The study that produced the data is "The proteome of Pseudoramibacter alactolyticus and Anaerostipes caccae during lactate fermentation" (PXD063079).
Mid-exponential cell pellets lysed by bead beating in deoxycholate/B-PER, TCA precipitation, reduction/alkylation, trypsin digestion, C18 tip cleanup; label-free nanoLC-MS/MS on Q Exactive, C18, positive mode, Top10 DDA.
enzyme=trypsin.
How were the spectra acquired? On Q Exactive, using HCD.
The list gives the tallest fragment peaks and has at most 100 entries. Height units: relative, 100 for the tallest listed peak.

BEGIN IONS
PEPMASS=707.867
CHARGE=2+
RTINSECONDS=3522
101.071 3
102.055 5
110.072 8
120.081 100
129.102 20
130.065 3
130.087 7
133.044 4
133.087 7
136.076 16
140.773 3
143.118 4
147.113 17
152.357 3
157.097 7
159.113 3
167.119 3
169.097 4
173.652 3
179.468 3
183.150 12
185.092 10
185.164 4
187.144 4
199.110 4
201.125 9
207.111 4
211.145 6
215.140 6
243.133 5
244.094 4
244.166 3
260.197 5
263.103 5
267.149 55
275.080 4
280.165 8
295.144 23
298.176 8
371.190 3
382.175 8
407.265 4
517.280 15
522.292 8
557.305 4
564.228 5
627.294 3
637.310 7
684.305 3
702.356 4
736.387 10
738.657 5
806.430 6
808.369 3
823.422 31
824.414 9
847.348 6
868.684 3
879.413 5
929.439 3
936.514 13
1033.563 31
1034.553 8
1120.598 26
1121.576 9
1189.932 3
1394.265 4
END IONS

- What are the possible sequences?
  1. FFSPLSVDDFIK: 0.99

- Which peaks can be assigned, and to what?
  immonium F at 120.081, y1-H2O at 129.102, y1-NH3 at 130.087, y1 at 147.113, int SP-CO at 157.097, int PL-CO at 183.150, int SP at 185.092, int LS at 201.125, int PL at 211.145, y2 at 260.197, int DF at 263.103, a2 at 267.149, int SPL-H2O at 280.165, b2 at 295.144, int SPL at 298.176, b3 at 382.175, y3 at 407.265, y9++ at 517.280, y4 at 522.292, int PLSVDD at 627.294, y5 at 637.310, y6 at 736.387, y7 at 823.422, y8 at 936.514, y9 at 1033.563, y10 at 1120.598

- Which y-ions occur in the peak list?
  y1, y2, y3, y4, y5, y6, y7, y8, y9 and y10.

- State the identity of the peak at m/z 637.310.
  Ion y5 is the peak at m/z 637.310: the last 5 residues (DDFIK), charge 1+.

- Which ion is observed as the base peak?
  The peak at m/z 120.081 belongs to immonium F, i.e. the immonium ion of phenylalanine.

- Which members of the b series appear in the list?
  b2 and b3.